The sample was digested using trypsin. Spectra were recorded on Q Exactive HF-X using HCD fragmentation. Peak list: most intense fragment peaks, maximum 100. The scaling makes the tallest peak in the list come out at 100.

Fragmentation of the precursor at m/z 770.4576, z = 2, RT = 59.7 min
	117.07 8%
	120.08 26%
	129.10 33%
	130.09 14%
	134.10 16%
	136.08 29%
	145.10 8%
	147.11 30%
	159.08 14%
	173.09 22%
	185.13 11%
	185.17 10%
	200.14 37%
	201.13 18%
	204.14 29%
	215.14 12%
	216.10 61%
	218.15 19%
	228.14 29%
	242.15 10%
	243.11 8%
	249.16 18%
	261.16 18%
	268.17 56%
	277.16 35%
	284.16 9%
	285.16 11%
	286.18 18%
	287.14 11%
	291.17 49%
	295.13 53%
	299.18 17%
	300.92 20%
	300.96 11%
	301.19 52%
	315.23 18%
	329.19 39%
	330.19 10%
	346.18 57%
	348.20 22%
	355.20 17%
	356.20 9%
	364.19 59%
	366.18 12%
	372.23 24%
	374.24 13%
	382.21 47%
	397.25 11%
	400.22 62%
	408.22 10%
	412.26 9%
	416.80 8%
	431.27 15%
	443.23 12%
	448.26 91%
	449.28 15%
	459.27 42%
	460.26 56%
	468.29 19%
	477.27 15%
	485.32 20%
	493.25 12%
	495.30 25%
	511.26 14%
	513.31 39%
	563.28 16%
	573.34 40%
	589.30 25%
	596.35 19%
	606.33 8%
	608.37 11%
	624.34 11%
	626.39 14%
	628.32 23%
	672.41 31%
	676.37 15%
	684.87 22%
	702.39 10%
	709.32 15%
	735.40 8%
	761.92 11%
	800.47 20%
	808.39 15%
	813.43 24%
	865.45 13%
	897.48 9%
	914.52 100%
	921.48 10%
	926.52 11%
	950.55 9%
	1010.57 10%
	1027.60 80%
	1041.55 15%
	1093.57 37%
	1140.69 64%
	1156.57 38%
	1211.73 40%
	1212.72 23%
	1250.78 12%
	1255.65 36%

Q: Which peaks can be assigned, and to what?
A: 147.11 -> y1 +K, 218.15 -> y2 +A, 460.26 -> y4 +NQ, 573.34 -> y5 +I, 672.41 -> y6 +V, 800.47 -> y7 +Q, 914.52 -> y8 +N, 1027.60 -> y9 +L, 1140.69 -> y10 +L, 1211.73 -> y11 +A, 159.08 -> b2 +TG, 216.10 -> b3 +G, 329.19 -> b4 +L, 400.22 -> b5 +A, 513.31 -> b6 +L, 626.39 -> b7 +L, 129.10 -> y1-H2O, 130.09 -> y1-NH3, 200.14 -> y2-H2O, 201.13 -> y2-NH3, 443.23 -> y4-NH3, 897.48 -> y8-NH3, 1010.57 -> y9-NH3, 382.21 -> b5-H2O, 495.30 -> b6-H2O, 950.55 -> b10-NH3, 301.19 -> a4, 372.23 -> a5, 485.32 -> a6, 228.14 -> internal-GGL, 242.15 -> internal-GLA, 299.18 -> internal-GGLA, 356.20 -> internal-LNQ, 412.26 -> internal-ALLN

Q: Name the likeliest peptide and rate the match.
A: {"TGGLALLNQVINQAK": "firm, 99%"}

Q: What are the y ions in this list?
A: y1, y2, y4, y5, y6, y7, y8, y9, y10 and y11.